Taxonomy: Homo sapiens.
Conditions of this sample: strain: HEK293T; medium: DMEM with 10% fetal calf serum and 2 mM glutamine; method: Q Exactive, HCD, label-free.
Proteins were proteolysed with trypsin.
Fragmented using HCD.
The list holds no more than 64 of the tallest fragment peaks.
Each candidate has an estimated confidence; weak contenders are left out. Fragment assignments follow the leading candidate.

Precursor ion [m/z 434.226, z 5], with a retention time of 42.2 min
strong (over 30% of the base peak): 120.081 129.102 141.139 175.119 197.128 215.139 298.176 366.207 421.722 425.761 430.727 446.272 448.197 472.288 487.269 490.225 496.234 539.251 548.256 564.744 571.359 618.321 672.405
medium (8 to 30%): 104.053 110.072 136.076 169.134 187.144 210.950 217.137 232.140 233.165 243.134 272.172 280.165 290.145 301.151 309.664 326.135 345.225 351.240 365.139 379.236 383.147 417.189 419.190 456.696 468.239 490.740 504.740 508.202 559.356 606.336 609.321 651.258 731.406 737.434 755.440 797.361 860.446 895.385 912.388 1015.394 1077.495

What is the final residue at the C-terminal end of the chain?
R, arginine.

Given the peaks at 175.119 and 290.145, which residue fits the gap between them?
The residue mass of aspartate (D) is 115.027, which matches the gap of 115.026.

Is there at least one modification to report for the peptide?
No, nothing to report.

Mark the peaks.
175.119: y1; 290.145: y2; 419.190: y3; 490.225: y4; 618.321: y5; 309.664: y5²⁺; 731.406: y6; 366.207: y6²⁺; 860.446: y7; 430.727: y7²⁺; 487.269: y8²⁺; 496.234: b4; 895.385: b7; 448.197: b7²⁺; 504.740: b8²⁺; 548.256: b9²⁺; 301.151: y5-NH3²⁺; 421.722: y7-H2O²⁺; 1077.495: b9-H2O; 539.251: b9-H2O²⁺; 217.137: a2; 468.239: a4; 215.139: internal-IE-CO; 243.134: internal-IE; 104.053: imm(M); 110.072: imm(H); 120.081: imm(F)

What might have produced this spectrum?
MLHNHFDLSVIELKAEDR 99%

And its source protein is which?
Cell division control protein 45 homolog (CDC45, O75419), residues 537 to 554.

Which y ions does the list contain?
y1, y2, y3, y4, y5, y6, y7 and y8.

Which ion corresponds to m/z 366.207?
That peak, m/z 366.207, is y6²⁺: the last 6 residues (LKAEDR), charge 2+.